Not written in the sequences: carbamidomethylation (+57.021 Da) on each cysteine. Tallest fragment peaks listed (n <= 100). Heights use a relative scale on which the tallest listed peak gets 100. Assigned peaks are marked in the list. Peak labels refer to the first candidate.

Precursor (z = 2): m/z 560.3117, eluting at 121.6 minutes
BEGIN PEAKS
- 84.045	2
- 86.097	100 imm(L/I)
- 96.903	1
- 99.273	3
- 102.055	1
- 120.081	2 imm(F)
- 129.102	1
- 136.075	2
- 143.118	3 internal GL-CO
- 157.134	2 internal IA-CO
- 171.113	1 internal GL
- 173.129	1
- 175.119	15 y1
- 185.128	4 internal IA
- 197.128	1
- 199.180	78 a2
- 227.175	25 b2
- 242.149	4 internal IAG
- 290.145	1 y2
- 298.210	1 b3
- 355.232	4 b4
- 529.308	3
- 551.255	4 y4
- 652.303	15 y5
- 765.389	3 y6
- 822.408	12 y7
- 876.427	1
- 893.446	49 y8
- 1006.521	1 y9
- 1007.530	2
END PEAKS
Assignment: IIAGLTNFDR (confidence 99%)
Precursor error: +0.4 ppm | Explained intensity: 94% | Precursor neutral mass: 1118.609 Da

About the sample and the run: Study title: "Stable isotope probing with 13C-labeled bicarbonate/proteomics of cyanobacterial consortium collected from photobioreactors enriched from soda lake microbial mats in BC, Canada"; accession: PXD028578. Experimental condition: organism: cyanobacterial consortium (Candidatus Phormidium alkaliphilum with heterotrophic bacteria); material: cell pellet; treatment: 13C-bicarbonate (2% 13C); setting: stirred photobioreactor, 16:8 h light:dark. The proteins underwent trypsin digestion. MS/MS on Q Exactive, fragmentation by HCD.